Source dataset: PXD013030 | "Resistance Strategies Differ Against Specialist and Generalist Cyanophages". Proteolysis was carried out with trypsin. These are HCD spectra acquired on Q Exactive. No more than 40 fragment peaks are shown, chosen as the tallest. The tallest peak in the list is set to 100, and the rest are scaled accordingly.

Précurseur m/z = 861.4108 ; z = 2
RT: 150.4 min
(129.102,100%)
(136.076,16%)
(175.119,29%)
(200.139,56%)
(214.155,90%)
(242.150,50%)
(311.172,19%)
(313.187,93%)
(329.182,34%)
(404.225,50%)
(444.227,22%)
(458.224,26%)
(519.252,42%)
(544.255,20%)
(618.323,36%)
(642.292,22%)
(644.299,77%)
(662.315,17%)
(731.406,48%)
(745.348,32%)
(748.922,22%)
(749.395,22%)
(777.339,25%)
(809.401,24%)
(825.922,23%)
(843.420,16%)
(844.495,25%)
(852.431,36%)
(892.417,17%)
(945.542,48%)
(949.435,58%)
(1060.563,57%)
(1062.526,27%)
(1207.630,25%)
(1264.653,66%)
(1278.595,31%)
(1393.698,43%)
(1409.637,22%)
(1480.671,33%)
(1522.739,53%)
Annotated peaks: 644.299 = y(6) | 745.348 = y(7) | 892.417 = y(8) | 949.435 = y(9) | 1062.526 = y(10) | 1278.595 = y(12) | 1409.637 = y(13) | 1480.671 = y(14) | 242.150 = b(2) | 313.187 = b(3) | 444.227 = b(4) | 129.102 = y(1)-H2O | 642.292 = b(6)-H2O | 214.155 = a(2)
Potential peptides:
#1 [Carbamidomethyl]-AIAMSELGFTPNNDGK	0.70